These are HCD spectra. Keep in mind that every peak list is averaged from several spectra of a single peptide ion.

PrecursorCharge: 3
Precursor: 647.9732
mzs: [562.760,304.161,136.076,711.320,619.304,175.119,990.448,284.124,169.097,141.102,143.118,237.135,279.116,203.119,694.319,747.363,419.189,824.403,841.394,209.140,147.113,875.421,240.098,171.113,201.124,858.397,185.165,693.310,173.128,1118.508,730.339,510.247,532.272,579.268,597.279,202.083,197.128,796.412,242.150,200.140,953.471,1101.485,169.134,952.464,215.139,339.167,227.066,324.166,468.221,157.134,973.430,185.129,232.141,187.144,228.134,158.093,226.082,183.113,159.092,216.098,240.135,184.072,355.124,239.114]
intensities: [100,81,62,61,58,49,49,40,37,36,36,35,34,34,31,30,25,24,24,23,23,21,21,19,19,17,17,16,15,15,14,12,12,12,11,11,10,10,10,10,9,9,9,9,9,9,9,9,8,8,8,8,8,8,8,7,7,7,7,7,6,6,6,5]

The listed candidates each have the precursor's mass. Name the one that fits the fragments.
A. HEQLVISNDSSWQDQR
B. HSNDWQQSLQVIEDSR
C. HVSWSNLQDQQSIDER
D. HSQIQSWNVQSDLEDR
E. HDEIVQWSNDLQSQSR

The answer is HVSWSNLQDQQSIDER, option C.

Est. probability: 0.99
Peak annotations: y1-NH3 158.093, immonium W 159.092, int. SI-CO 173.128, y1 175.119, int. SI-H2O 183.113, int. SN-H2O 184.072, int. NL-CO 200.140, int. SI 201.124, int. SN 202.083, a2 209.140, int. QS 216.098, int. NL 228.134, b2 237.135, int. LQ 242.150, y2 304.161, b3 324.166, y3 419.189, b8-NH3++ 468.221, b4 510.247, y4 532.272, b5-H2O 579.268, b5 597.279, y5 619.304, b6-H2O 693.310, b6 711.320, y6-NH3 730.339, y6 747.363, a7 796.412, b7 824.403, y7-NH3 858.397, y7 875.421, b8 952.464, b8 13C 953.471, y8-NH3 973.430, y8 990.448, y9-NH3 1101.485, y9 1118.508